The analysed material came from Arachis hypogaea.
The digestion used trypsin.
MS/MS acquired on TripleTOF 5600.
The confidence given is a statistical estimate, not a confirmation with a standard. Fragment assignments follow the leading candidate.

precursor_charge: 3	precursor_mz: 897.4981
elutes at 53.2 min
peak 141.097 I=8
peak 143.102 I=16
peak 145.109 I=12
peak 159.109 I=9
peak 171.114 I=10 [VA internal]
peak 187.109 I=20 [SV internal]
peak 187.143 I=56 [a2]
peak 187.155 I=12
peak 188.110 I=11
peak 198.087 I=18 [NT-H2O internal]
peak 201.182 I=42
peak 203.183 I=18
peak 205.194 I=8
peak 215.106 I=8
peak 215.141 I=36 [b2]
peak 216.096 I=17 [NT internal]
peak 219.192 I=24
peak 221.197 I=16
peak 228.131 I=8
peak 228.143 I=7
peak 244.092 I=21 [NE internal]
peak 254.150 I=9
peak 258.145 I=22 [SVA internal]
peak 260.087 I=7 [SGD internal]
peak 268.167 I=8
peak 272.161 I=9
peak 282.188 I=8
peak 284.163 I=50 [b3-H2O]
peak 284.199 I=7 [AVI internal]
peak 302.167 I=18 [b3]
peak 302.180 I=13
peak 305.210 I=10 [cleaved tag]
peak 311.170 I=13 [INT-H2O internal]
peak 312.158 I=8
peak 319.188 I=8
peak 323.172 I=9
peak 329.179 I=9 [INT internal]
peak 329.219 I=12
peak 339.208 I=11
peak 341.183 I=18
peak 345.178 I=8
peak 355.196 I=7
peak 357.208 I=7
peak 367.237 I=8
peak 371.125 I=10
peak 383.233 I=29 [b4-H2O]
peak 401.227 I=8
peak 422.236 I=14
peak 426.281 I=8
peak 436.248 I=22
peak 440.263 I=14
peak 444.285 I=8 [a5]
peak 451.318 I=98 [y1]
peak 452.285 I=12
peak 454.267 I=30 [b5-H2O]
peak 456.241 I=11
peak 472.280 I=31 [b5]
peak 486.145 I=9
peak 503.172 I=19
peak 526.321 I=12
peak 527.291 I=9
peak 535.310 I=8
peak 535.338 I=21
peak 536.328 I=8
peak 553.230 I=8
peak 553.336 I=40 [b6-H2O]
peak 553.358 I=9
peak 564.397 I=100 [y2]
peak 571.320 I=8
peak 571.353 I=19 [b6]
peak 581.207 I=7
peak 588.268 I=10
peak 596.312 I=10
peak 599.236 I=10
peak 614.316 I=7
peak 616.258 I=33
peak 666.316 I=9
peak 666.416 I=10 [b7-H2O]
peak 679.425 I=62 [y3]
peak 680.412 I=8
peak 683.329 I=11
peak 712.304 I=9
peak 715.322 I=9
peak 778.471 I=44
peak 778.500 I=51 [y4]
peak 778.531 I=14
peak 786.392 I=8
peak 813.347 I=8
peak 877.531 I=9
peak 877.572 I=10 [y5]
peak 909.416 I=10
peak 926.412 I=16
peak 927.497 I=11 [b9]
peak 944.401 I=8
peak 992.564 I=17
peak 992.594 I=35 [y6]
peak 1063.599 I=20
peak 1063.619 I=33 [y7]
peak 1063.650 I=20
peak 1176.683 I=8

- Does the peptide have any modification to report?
  Yes, namely an iTRAQ 8-plex tag on K23.

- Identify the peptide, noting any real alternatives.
  TLSVAVINESGDINTIADVVDLK(+304.21), near certain

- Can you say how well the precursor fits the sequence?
  The m/z calculates to 897.4970, so the error is +1.2 ppm.

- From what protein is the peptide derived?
  Galactose-binding lectin (DS421_19g665060, A0A6B9VBU0), residues 198 to 220.